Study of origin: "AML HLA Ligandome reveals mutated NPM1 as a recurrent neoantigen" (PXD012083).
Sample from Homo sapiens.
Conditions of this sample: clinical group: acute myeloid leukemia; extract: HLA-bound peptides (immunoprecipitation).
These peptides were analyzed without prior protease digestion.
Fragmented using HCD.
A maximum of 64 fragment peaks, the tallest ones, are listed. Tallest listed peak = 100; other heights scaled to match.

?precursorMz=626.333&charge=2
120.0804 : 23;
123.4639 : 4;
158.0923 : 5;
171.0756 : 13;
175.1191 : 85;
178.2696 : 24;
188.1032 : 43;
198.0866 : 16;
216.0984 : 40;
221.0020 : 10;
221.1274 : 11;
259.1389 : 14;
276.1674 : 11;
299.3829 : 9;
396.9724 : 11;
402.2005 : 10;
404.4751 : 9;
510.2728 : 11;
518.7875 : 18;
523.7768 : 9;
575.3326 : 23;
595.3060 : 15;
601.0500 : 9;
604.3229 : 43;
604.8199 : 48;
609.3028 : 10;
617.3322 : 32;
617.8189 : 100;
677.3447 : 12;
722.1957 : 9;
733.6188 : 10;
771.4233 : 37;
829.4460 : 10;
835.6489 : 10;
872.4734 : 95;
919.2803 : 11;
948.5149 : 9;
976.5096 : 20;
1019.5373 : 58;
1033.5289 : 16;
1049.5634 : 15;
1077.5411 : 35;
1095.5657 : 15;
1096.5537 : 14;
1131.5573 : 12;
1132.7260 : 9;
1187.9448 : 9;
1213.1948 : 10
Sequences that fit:
- NTFTGRWLTR - 90%
Mods: none; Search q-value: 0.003; Taxon: Homo sapiens; Precursor neutral mass: 1250.651 Da; Residues whose order the peaks leave open: N1-T2, F3-R6, W7-L8
Interpreted peaks: {"617.8189": "parent-NH3++", "872.4734": "y7-NH3", "175.1191": "y1", "1019.5373": "y8-NH3", "188.1032": "a2", "216.0984": "b2", "771.4233": "y6-NH3", "1077.5411": "b9", "617.3322": "parent-H2O++", "575.3326": "y4", "120.0804": "F immonium", "976.5096": "b8", "518.7875": "y8++", "198.0866": "b2-H2O", "259.1389": "y2-NH3", "677.3447": "b6", "276.1674": "y2", "510.2728": "y8-NH3++", "158.0923": "y1-NH3"}